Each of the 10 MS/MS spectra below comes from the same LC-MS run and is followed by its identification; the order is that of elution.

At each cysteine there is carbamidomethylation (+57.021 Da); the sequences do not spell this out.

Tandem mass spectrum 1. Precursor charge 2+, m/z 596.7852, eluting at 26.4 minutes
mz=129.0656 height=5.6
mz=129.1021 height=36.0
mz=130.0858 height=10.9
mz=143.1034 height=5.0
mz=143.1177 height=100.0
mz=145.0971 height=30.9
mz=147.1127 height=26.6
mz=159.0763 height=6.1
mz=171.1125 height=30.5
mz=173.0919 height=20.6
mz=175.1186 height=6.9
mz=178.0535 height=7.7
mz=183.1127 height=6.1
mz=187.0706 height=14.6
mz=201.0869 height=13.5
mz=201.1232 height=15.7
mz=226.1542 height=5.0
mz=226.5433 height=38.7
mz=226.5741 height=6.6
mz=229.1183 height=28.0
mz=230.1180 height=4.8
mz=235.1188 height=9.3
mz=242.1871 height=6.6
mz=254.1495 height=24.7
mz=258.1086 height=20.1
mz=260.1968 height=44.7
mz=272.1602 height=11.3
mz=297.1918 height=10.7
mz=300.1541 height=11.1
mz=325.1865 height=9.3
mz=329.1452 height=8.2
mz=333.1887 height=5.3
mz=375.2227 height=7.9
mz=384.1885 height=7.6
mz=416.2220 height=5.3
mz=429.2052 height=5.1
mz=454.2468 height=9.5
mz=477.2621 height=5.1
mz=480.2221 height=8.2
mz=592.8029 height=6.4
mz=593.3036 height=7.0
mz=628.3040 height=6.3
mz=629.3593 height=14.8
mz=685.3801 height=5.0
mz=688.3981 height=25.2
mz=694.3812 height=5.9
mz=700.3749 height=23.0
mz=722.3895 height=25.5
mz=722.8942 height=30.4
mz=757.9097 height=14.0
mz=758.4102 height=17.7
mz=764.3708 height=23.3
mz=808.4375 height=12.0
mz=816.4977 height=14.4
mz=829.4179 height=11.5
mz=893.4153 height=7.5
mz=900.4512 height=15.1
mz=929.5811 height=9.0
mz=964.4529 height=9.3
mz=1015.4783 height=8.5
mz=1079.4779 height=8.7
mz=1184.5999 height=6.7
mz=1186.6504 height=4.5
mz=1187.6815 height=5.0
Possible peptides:
#1 LDAEGNIM[+15.9949]ASR: 0.99
PTMs: oxidation on M8
Cleavages seen: 8 of 10
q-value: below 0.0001
Protein: Fibronectin type-III domain-containing protein (Ferpe_1845, H9UEF3)
Protein's organism: Fervidobacterium pennivorans
Peak assignments: 175.1186 = y1 | 201.1232 = a2 | 229.1183 = b2 | 272.1602 = a3 | 300.1541 = b3 | 333.1887 = y3 | 416.2220 = y4-CH4SO | 480.2221 = y4 | 593.3036 = y5 | 700.3749 = y7-CH4SO | 764.3708 = y7 | 829.4179 = y8-CH4SO | 893.4153 = y8 | 900.4512 = y9-CH4SO | 964.4529 = y9 | 1015.4783 = y10-CH4SO | 1079.4779 = y10

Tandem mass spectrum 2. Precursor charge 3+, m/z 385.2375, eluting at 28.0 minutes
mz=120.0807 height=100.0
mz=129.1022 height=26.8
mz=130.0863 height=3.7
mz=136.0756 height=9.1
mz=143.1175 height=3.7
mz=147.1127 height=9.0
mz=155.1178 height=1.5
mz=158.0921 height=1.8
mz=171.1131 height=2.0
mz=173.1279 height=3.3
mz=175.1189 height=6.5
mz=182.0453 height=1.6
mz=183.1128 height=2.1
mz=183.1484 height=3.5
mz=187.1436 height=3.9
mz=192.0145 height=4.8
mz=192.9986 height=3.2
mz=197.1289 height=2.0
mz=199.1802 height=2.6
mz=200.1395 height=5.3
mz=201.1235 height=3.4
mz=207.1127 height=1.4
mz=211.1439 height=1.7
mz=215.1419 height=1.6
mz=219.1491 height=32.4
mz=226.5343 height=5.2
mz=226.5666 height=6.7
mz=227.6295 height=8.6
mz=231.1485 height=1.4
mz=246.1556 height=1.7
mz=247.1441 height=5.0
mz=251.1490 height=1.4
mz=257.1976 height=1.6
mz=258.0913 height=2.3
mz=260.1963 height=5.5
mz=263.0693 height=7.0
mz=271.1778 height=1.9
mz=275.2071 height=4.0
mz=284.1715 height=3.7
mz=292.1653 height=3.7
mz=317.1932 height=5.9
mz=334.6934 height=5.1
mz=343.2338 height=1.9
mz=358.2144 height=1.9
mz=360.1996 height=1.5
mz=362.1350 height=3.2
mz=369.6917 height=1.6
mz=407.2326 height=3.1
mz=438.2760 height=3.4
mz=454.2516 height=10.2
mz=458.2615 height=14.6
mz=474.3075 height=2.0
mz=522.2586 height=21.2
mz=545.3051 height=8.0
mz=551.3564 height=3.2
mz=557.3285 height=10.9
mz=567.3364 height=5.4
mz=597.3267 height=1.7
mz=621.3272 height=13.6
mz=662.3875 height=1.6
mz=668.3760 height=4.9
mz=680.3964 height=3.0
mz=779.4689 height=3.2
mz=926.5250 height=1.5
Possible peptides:
#1 KVFVELYKK: 0.99
PTMs: none
Cleavages seen: 7 of 8
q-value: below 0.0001
Protein: Valine--tRNA ligase (valS, H9UBI1)
Protein's organism: Fervidobacterium pennivorans
Peak assignments: 120.0807 = F immonium | 129.1022 = y1-H2O | 130.0863 = y1-NH3 | 136.0756 = Y immonium | 147.1127 = y1 | 211.1439 = b2-NH3 | 257.1976 = y2-H2O | 275.2071 = y2 | 358.2144 = b3-NH3 | 438.2760 = y3 | 474.3075 = b4 | 551.3564 = y4 | 662.3875 = y5-H2O | 680.3964 = y5 | 779.4689 = y6 | 926.5250 = y7

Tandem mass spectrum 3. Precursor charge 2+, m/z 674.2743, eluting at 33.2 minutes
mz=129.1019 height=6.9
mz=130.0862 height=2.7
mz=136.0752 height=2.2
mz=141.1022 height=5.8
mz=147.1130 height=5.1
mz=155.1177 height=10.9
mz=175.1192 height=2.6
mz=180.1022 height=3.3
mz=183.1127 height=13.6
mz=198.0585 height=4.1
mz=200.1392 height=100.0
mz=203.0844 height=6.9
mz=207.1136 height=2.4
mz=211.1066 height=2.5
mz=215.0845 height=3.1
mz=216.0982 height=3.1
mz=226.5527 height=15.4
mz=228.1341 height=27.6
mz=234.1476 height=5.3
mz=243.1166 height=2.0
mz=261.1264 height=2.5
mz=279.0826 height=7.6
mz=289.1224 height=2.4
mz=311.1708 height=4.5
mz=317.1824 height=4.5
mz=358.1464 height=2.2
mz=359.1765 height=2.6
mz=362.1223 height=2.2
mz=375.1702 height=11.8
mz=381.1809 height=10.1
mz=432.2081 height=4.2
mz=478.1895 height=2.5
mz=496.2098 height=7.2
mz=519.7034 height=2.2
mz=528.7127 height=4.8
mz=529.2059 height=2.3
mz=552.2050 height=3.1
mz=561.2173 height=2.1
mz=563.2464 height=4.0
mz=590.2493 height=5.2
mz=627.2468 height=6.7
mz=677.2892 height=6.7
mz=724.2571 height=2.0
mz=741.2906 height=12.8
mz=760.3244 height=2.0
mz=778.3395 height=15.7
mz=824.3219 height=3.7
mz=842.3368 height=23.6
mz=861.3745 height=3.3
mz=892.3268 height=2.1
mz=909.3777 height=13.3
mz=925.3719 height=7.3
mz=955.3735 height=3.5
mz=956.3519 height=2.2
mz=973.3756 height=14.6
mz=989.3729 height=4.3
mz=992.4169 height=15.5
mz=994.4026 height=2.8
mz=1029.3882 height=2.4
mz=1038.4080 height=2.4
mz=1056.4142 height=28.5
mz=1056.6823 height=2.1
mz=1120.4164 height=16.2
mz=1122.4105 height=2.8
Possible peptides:
#1 NIM[+15.9949]MTNMDM[+15.9949]SK: 0.99
PTMs: oxidation on M3 and oxidation on M9
Cleavages seen: 9 of 10
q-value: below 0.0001
Protein: Flagellin (Ferpe_1849, H9UEF6)
Protein's organism: Fervidobacterium pennivorans
Peak assignments: 129.1019 = y1-H2O | 130.0862 = y1-NH3 | 147.1130 = y1 | 200.1392 = a2 | 211.1066 = b2-NH3 | 216.0982 = int TN | 228.1341 = b2 | 234.1476 = y2 | 261.1264 = int IM[+15.9949] | 279.0826 = int M[+15.9949]M | 311.1708 = b3-CH4SO | 317.1824 = y3-CH4SO | 358.1464 = b3-NH3 | 375.1702 = b3 | 381.1809 = y3 | 432.2081 = y4-CH4SO | 496.2098 = y4 | 552.2050 = y9-NH3++ | 563.2464 = y5-CH4SO | 627.2468 = y5 | 677.2892 = y6-CH4SO | 724.2571 = y6-NH3 | 741.2906 = y6 | 778.3395 = y7-CH4SO | 824.3219 = y7-H2O | 842.3368 = y7 | 909.3777 = y8-CH4SO | 955.3735 = y8-H2O | 956.3519 = y8-NH3 | 973.3756 = y8 | 1056.4142 = y9-CH4SO | 1120.4164 = y9

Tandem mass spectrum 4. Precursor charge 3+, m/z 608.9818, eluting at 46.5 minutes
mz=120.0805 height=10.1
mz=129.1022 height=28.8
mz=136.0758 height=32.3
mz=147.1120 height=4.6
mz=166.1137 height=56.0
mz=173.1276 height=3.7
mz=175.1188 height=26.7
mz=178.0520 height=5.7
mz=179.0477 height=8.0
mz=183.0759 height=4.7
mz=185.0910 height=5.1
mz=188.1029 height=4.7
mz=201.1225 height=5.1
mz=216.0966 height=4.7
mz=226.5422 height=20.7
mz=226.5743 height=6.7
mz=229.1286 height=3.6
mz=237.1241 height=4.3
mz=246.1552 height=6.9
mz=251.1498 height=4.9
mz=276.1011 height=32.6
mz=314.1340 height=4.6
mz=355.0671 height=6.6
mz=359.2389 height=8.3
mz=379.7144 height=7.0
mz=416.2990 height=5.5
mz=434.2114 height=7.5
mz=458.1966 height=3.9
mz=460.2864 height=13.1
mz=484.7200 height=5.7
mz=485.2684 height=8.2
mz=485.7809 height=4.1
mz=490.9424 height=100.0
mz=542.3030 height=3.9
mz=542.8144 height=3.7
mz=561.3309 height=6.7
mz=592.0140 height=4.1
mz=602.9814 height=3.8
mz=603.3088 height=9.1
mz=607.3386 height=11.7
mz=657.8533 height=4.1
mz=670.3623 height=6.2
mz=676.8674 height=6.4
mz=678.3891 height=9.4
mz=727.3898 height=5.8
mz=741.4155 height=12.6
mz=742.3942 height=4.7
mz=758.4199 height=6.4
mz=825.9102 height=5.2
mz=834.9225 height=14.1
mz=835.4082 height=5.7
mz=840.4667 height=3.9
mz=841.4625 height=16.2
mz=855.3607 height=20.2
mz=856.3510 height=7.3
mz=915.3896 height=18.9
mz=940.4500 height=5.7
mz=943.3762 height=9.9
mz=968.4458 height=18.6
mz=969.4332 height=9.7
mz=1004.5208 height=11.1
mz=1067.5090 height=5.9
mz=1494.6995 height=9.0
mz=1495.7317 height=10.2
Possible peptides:
#1 [-17.0265]-QAGDTRENLVAQVERR: 0.99
PTMs: cyclisation to pyroglutamate on the N-terminus
Cleavages seen: 8 of 15
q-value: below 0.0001
Protein: Small ribosomal subunit protein uS4 (rpsD, H9UD70)
Protein's organism: Fervidobacterium pennivorans
Peak assignments: 166.1137 = y2++ | 175.1188 = y1 | 183.0759 = b2 | 379.7144 = y6++ | 484.7200 = b9++ | 542.3030 = y4-NH3 | 542.8144 = y9++ | 602.9814 = prec-H2O+++ | 603.3088 = prec-NH3+++ | 607.3386 = y10++ | 670.3623 = y5-NH3 | 676.8674 = y11-NH3++ | 727.3898 = y12-NH3++ | 758.4199 = y6 | 825.9102 = b15++ | 840.4667 = y7-NH3 | 855.3607 = b8 | 940.4500 = a9 | 968.4458 = b9 | 1067.5090 = b10 | 1494.6995 = b14

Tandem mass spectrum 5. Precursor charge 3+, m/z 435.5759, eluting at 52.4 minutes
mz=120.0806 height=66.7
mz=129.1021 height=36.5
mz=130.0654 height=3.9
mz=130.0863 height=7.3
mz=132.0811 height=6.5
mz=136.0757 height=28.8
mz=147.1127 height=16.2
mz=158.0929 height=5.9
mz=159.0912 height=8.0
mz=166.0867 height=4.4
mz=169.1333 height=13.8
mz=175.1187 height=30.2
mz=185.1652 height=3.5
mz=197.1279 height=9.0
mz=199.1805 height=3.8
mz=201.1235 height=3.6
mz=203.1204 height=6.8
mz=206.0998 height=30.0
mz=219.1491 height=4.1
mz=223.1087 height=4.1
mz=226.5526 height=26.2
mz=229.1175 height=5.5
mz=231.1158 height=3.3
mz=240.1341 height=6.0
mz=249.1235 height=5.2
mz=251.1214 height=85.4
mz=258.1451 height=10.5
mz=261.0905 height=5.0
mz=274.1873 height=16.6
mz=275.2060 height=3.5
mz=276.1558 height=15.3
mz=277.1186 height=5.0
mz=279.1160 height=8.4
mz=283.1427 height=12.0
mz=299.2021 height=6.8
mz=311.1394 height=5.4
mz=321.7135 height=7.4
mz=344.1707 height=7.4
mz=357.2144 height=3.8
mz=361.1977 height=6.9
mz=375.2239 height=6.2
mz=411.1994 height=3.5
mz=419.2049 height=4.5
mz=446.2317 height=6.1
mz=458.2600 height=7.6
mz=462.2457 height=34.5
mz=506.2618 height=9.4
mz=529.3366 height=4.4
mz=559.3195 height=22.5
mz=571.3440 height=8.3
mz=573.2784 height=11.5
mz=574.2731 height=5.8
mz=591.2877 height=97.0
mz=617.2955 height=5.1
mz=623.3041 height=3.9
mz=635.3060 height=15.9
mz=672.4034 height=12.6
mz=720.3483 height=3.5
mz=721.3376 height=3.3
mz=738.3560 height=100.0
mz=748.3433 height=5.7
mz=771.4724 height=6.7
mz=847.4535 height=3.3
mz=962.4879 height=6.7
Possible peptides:
#1 LTKDLVEMVEK: 0.90
PTMs: none
Cleavages seen: 8 of 10
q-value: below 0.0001
Protein: Uncharacterized stress-induced protein (Ferpe_1961, H9UER6)
Protein's organism: Fervidobacterium pennivorans
Peak assignments: 129.1021 = y1-H2O | 130.0863 = y1-NH3 | 147.1127 = y1 | 197.1279 = b2-H2O | 258.1451 = y2-H2O | 276.1558 = y2 | 357.2144 = y3-H2O | 375.2239 = y3 | 458.2600 = b4 | 506.2618 = y4 | 571.3440 = b5 | 617.2955 = y5-H2O | 635.3060 = y5 | 847.4535 = y7 | 962.4879 = y8

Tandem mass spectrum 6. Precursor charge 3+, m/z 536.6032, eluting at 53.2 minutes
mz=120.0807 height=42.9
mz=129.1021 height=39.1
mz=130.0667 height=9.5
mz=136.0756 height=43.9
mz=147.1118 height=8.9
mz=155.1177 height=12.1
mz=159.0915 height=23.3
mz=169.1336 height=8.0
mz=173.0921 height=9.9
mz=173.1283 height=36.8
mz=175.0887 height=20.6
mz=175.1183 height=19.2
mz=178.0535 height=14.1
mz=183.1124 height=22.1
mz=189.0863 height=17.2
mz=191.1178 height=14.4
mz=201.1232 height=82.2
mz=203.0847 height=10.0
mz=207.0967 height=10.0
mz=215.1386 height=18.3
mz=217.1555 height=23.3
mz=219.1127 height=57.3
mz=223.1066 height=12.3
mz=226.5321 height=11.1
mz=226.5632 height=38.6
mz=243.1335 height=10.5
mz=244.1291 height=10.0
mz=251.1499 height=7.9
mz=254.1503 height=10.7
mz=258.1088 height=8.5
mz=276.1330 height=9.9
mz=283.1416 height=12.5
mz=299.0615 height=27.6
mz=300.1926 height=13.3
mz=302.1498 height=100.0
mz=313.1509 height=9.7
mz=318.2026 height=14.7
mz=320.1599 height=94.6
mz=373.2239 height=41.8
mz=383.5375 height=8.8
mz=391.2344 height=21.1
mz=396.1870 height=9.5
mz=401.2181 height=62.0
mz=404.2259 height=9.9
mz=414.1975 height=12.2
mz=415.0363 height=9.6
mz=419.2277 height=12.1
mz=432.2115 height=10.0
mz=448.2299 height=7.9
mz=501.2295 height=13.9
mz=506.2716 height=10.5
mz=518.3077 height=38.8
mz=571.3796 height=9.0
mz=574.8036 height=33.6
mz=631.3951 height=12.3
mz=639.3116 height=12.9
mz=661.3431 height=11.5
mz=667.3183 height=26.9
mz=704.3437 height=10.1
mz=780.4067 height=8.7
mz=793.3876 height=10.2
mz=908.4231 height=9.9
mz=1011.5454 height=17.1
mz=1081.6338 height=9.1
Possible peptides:
#1 MAAWHGADHIMVIR: 0.90
PTMs: none
Cleavages seen: 6 of 13
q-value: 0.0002
Protein: Cobalamin binding protein (Ferpe_1994, H9UEU9)
Protein's organism: Fervidobacterium pennivorans
Peak assignments: 159.0915 = W immonium | 175.0887 = a2 | 175.1183 = y1 | 203.0847 = b2 | 251.1499 = y4-NH3++ | 506.2716 = y9++ | 518.3077 = y4 | 574.8036 = y10++ | 631.3951 = y5 | 1011.5454 = y9

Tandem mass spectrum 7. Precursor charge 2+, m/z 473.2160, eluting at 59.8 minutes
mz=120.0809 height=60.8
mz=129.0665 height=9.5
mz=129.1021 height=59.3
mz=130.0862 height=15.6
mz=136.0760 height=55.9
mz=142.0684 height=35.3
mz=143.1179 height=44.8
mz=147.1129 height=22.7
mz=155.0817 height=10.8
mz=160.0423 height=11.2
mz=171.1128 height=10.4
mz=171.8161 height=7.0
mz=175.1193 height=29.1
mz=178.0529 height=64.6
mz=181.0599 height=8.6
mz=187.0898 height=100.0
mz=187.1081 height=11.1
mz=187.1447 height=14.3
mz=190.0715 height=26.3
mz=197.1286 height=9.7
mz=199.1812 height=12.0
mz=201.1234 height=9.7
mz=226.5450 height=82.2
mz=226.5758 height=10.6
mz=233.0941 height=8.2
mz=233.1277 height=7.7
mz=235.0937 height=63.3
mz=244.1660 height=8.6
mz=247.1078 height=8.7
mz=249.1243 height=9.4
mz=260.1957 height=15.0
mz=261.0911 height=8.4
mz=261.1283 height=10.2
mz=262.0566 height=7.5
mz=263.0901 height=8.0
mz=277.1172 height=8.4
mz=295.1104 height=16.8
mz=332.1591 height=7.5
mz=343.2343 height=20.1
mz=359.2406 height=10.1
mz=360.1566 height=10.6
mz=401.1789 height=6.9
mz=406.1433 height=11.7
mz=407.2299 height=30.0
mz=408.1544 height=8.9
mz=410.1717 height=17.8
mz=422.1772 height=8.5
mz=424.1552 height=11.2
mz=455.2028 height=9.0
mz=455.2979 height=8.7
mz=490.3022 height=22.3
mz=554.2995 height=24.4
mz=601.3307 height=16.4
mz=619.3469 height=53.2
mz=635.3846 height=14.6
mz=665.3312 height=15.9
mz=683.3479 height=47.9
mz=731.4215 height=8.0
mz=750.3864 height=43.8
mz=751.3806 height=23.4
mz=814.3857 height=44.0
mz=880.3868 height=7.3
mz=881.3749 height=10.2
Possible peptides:
#1 MMEFM[+15.9949]LK: 0.99
PTMs: oxidation on M5
Cleavages seen: 6 of 6
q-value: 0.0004
Protein: Aspartate 1-decarboxylase (panD, H9UDJ1)
Protein's organism: Fervidobacterium pennivorans
Peak assignments: 120.0809 = F immonium | 129.1021 = y1-H2O | 130.0862 = y1-NH3 | 147.1129 = y1 | 235.0937 = a2 | 260.1957 = y2 | 263.0901 = b2 | 343.2343 = y3-CH4SO | 406.1433 = int EFM[+15.9949]-H2O | 407.2299 = y3 | 424.1552 = int EFM[+15.9949] | 490.3022 = y4-CH4SO | 554.2995 = y4 | 619.3469 = y5-CH4SO | 665.3312 = y5-H2O | 683.3479 = y5 | 750.3864 = y6-CH4SO | 814.3857 = y6

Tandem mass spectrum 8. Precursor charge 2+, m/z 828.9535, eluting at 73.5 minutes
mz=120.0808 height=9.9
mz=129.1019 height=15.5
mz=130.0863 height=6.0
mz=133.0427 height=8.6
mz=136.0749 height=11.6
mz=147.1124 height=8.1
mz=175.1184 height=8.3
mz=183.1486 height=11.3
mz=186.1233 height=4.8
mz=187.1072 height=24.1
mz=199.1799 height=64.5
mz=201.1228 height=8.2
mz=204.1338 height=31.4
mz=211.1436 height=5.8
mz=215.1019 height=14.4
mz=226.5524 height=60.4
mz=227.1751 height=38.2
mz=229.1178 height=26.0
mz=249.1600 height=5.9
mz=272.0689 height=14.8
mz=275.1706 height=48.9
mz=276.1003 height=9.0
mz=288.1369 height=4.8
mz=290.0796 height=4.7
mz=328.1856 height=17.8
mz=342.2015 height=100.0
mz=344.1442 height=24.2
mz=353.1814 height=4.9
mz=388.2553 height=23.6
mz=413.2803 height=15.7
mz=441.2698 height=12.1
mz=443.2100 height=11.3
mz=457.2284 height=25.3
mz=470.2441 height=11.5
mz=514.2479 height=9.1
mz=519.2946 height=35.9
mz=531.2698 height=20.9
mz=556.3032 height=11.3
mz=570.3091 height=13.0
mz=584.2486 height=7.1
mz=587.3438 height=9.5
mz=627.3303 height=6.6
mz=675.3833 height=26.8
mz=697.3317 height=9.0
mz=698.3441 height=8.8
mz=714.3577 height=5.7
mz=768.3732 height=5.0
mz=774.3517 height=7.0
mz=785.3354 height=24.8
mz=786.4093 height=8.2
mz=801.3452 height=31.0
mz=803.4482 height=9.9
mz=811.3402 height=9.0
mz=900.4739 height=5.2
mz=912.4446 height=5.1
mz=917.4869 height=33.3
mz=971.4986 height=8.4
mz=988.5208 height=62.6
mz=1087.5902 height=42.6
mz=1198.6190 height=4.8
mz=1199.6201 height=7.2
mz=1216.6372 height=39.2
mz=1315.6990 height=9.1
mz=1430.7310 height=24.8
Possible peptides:
#1 ILDVEVANQGVMIAGK: 0.99
PTMs: none
Cleavages seen: 13 of 15
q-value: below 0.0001
Protein: Acetamidase/formamidase (Ferpe_0150, H9U9W0)
Protein's organism: Fervidobacterium pennivorans
Peak assignments: 129.1019 = y1-H2O | 130.0863 = y1-NH3 | 147.1124 = y1 | 186.1233 = y2-H2O | 187.1072 = y2-NH3 | 199.1799 = a2 | 201.1228 = int LD-CO | 204.1338 = y2 | 215.1019 = int DV | 227.1751 = b2 | 229.1178 = int LD | 275.1706 = y3 | 288.1369 = int GVM | 328.1856 = int LDV | 342.2015 = b3 | 344.1442 = int DVE | 388.2553 = y4 | 441.2698 = b4 | 443.2100 = int DVEV | 457.2284 = int LDVE | 519.2946 = y5 | 570.3091 = b5 | 675.3833 = y7 | 786.4093 = y8-NH3 | 803.4482 = y8 | 917.4869 = y9 | 971.4986 = y10-NH3 | 988.5208 = y10 | 1087.5902 = y11 | 1198.6190 = y12-H2O | 1216.6372 = y12 | 1315.6990 = y13 | 1430.7310 = y14

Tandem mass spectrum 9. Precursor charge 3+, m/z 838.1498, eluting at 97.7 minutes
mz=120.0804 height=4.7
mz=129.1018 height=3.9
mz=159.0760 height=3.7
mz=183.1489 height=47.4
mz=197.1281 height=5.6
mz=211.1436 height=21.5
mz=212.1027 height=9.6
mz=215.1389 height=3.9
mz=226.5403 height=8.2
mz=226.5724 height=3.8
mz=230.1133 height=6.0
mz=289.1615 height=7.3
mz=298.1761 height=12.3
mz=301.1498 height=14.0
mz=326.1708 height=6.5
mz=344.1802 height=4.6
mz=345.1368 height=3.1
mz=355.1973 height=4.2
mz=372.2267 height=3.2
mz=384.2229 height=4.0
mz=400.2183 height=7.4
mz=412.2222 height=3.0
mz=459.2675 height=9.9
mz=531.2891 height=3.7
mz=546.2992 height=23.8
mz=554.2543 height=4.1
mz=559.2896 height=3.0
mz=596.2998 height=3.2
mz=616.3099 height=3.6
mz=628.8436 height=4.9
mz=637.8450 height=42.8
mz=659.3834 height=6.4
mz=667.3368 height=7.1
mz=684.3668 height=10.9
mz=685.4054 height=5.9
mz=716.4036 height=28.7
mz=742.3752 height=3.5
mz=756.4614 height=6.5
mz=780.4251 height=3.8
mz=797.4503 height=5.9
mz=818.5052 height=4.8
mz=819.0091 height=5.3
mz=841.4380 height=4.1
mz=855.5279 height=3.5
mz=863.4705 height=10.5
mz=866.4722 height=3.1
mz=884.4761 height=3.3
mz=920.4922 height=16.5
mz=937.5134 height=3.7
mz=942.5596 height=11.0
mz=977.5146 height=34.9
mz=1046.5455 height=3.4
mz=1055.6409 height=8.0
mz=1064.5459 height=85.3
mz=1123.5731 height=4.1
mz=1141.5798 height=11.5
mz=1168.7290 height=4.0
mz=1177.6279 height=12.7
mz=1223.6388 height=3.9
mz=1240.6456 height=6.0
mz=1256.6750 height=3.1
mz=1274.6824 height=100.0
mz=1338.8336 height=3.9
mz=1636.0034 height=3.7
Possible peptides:
#1 LTELAM[+15.9949]TTPSLGLLLSVAPIKAEK: 0.90
PTMs: oxidation on M6
Cleavages seen: 9 of 23
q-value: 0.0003
Protein: Alcohol dehydrogenase, class IV (Ferpe_1767, H9UE77)
Protein's organism: Fervidobacterium pennivorans
Peak assignments: 129.1018 = y1-H2O | 197.1281 = b2-H2O | 215.1389 = b2 | 326.1708 = b3-H2O | 344.1802 = b3 | 756.4614 = y7 | 818.5052 = y16++ | 819.0091 = y16++ M+1 | 855.5279 = y8 | 942.5596 = y9 | 1055.6409 = y10 | 1168.7290 = y11 | 1338.8336 = y13 | 1636.0034 = y16

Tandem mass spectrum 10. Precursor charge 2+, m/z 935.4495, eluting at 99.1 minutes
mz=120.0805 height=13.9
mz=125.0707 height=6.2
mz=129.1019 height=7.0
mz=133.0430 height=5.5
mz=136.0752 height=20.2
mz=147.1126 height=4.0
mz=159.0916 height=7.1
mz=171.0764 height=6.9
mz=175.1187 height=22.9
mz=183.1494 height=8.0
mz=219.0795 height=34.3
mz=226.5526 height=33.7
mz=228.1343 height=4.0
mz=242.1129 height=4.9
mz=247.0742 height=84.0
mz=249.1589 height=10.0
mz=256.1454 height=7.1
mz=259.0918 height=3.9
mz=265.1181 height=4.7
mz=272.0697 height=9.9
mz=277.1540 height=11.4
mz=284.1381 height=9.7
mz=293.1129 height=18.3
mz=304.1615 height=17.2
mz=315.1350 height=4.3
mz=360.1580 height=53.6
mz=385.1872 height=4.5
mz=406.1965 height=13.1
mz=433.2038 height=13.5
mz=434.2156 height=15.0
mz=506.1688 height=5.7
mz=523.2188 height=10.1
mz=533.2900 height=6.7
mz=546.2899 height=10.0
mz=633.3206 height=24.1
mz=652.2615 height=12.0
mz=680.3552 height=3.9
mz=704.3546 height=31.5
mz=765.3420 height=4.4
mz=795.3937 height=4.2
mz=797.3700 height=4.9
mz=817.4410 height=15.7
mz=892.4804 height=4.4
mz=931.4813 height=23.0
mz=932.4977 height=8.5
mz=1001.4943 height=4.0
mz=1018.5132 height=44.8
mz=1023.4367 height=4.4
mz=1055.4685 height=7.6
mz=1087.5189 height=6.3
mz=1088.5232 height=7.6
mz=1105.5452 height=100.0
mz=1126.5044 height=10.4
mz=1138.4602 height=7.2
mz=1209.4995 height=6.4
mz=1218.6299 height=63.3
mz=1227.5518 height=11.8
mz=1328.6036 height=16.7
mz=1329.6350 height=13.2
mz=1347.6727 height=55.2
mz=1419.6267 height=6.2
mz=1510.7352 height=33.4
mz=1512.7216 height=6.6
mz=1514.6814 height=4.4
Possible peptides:
#1 DMLYELSSNLASLEER: 0.99
PTMs: none
Cleavages seen: 14 of 15
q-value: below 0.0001
Protein: S-layer protein (Ferpe_1923, H9UEM9)
Protein's organism: Fervidobacterium pennivorans
Peak assignments: 136.0752 = Y immonium | 175.1187 = y1 | 219.0795 = a2 | 228.1343 = int NL | 247.0742 = b2 | 249.1589 = int LY-CO | 259.0918 = int EE | 265.1181 = int YE-CO | 277.1540 = int LY | 293.1129 = int YE | 304.1615 = y2 | 360.1580 = b3 | 406.1965 = int LYE | 433.2038 = y3 | 523.2188 = b4 | 546.2899 = y4 | 633.3206 = y5 | 652.2615 = b5 | 704.3546 = y6 | 765.3420 = b6 | 817.4410 = y7 | 931.4813 = y8 | 1001.4943 = y9-NH3 | 1018.5132 = y9 | 1088.5232 = y10-NH3 | 1105.5452 = y10 | 1218.6299 = y11 | 1347.6727 = y12 | 1510.7352 = y13

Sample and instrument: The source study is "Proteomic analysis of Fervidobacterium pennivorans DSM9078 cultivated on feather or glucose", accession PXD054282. Organism of origin: Fervidobacterium pennivorans DSM 9078. Sample conditions: strain: DSM 9078; genome: CP003260. Proteins were subjected to digestion with trypsin. The measurements were made on Orbitrap Exploris 480.